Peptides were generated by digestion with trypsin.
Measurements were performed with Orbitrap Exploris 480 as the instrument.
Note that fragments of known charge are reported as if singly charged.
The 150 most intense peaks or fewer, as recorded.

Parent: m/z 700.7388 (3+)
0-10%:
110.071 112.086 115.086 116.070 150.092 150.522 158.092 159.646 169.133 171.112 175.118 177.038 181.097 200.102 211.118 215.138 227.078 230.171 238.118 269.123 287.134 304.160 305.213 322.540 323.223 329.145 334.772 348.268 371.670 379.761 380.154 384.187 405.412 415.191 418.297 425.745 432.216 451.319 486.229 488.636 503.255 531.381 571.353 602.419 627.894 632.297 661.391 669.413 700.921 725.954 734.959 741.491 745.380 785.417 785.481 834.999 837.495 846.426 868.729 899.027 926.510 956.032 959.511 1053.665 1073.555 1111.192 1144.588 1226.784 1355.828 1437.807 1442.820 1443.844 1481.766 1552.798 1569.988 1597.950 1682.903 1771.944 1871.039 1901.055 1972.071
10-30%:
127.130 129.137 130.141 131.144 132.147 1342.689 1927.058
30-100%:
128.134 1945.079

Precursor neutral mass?
2099.195 Da, the result of (m/z minus 1.00728) times 3.

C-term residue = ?
Residue: arginine (R).

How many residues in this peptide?
The peptide has 16 residues.

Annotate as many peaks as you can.
112.09: imm R-NH3, 127.13: reporter ion, 128.13: reporter ion, 129.14: reporter ion, 130.14: reporter ion, 131.14: reporter ion, 132.15: reporter ion, 158.09: y1-NH3, 175.12: y1, 287.13: y2-NH3, 304.16: y2, 305.21: intact tag, 329.15: internal-EAQ, 379.76: b4(2+), 384.19: internal-PTAN, 415.19: y3-NH3, 418.30: b1, 432.22: y3, 486.23: y4-NH3, 503.26: y4, 531.38: b2, 571.35: b8(2+), 602.42: b3, 627.89: b9(2+), 632.30: y5, 669.41: b10-H2O(2+), 725.95: b11-H2O(2+), 734.96: b11(2+), 741.49: b4-NH3, 745.38: y6, 785.42: y14(2+), 835.00: b13(2+), 846.43: y7, 899.03: b14(2+), 959.51: y8, 1073.56: y9, 1144.59: y10, 1342.69: y12, 1355.83: b10, 1481.77: y13-NH3, 1552.80: y14-NH3, 1597.95: b12, 1682.90: y15

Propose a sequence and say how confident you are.
[TMTpro]-LIARPTANLTLEAQER [almost certain]

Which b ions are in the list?
b1, b2, b3, b4, b8, b9, b10, b11, b12, b13 and b14.

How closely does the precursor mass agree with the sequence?
Compared with the calculated m/z (700.7414), the error amounts to -3.7 ppm.